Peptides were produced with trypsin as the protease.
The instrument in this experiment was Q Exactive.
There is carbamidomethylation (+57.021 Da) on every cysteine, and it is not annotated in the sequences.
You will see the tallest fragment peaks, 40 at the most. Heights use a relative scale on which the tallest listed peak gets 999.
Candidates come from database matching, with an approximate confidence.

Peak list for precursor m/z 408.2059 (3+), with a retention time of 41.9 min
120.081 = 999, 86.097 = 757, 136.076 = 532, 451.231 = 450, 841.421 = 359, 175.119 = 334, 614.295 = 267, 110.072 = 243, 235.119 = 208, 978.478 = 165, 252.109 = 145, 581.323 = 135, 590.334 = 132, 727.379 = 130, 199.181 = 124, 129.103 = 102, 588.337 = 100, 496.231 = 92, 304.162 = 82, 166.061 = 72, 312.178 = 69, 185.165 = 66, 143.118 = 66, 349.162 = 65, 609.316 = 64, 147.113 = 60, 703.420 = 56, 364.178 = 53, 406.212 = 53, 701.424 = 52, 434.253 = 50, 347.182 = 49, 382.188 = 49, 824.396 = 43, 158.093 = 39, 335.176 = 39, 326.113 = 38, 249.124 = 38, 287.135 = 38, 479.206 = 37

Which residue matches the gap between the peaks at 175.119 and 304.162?
With a residue mass of 129.043, glutamate (E) matches the gap of 129.043.

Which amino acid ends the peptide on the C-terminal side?
Arginine, R.

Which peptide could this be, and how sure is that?
- FPHNIYFER, 99%

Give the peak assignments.
86.097 (imm L/I), 110.072 (imm H), 120.081 (imm F), 136.076 (imm Y), 158.093 (y1-NH3), 175.119 (y1), 235.119 (int PH), 252.109 (int HN), 287.135 (y2-NH3), 304.162 (y2), 349.162 (int PHN), 364.178 (b3-H2O), 382.188 (b3), 451.231 (y3), 479.206 (b4-NH3), 496.231 (b4), 581.323 (a5), 609.316 (b5), 614.295 (y4), 727.379 (y5), 824.396 (y6-NH3), 841.421 (y6), 978.478 (y7)
Probably mixed in: IIAIAGMK, charge 2, m/z 408.75; its peaks: 147.113 (y1), 335.176 (y3), 406.212 (y4), 590.334 (y6), 703.420 (y7)